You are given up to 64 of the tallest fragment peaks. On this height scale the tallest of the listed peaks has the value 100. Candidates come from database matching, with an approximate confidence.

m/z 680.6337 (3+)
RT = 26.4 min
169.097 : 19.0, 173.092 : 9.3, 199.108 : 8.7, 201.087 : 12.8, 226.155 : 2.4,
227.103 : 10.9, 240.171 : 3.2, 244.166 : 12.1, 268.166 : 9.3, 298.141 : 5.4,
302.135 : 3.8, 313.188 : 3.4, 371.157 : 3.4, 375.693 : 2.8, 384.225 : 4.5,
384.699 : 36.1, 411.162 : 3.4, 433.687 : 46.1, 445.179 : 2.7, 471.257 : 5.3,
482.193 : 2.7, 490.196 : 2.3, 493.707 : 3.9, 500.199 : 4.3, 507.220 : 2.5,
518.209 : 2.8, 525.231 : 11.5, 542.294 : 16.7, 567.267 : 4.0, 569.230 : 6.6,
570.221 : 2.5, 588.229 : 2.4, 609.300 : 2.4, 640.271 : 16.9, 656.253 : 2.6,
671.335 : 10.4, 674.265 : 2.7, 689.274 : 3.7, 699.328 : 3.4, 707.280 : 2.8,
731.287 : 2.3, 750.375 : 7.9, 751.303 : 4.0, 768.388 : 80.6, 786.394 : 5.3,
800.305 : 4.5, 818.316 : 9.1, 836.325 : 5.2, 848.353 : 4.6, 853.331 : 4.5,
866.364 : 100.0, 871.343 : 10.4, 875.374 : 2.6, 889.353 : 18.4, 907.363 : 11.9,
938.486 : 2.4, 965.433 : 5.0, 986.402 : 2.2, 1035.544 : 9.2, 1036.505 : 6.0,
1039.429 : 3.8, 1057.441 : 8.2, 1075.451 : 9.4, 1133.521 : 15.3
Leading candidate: AETSESSGSAPAVPEASAS[Phospho]PK
Confidence in the match: secure, 99%
PTMs: phosphorylation on S19 | Theoretical neutral mass: 2038.8732 Da | Mass error: +3.0 ppm | Matched intensity: 85% | Bond coverage: 11 of 20 | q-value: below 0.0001 | Organism: Mus musculus | Measured neutral mass: 2038.879 Da | Residues whose order the peaks leave open: A1-E2, S4-E5, S6-S9, P11-A12, P14-E15, S17-A18, P20-K21
Peak identities: y2 +PK (244.166); y3 +S[Phospho] (411.162); y5 +SA (569.230); y6 +A (640.271); y8 +PE (866.364); y8(2+) (433.687); y9 +V (965.433); y11 +PA (1133.521); y11(2+) (567.267); b2 +AE (201.087); b3 +T (302.135); b5 +SE (518.209); b9 (836.325); b10 +A (907.363); b12 +PA (1075.451); y2-18 (226.155); y3-98 (313.188); y4-98 (384.225); y5-98 (471.257); y6-98 (542.294); y7-98 (671.335); y7-18 (751.303); y8-98 (768.388); y8-18 (848.353); y8-98(2+) (384.699); y10-98 (938.486); y11-98 (1035.544); b4-18 (371.157); b5-18 (500.199); b7-18 (674.265); b8-18 (731.287); b9-18 (818.316); b10-18 (889.353); b11-18 (986.402); b12-18 (1057.441); a2 (173.092); AP internal (169.097); PE-28 internal (199.108); PE internal (227.103); PAV internal (268.166); PEA internal (298.141)

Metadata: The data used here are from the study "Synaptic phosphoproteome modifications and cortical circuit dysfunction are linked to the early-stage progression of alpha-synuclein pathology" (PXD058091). Species of origin: Mus musculus. The protease here was trypsin. Instrument used: Orbitrap Fusion Lumos. Fragmentation used: HCD.